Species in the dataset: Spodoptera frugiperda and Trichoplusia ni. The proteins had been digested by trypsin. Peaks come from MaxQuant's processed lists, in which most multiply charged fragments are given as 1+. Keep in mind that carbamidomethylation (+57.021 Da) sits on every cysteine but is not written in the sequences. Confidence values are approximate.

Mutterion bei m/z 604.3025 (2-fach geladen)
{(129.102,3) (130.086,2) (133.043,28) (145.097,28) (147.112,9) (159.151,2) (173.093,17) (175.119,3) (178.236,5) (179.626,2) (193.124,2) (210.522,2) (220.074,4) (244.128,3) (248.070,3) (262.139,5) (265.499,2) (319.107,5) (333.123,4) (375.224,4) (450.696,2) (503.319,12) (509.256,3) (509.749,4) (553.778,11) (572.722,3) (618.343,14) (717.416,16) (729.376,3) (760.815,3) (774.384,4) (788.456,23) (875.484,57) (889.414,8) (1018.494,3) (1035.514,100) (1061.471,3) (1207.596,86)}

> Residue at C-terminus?
That is lysine (K).

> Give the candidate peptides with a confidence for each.
1. TACSAVDKLDK, probability 0.99

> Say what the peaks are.
129.102: y1-H2O
130.086: y1-NH3
133.043: C(cam) immonium
145.097: a2
147.112: y1
173.093: b2
220.074: int(CS-CO)
244.128: y2-H2O
248.070: int(CS)
262.139: y2
319.107: int(ACS)
333.123: b3
375.224: y3
503.319: y4
509.256: y9-H2O²⁺
509.749: y9-NH3²⁺
553.778: y10²⁺
618.343: y5
717.416: y6
788.456: y7
875.484: y8
1018.494: y9-NH3
1035.514: y9
1207.596: prec

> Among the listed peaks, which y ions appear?
y1, y2, y3, y4, y5, y6, y7, y8, y9 and y10.

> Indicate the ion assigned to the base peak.
The peak at m/z 1035.514 is the ion y9, which here means the last 9 residues (CSAVDKLDK), charge 1+.

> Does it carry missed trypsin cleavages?
The count is 1, after K8.

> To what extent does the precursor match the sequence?
The deviation from the calculated m/z of 604.3030 is -0.8 ppm.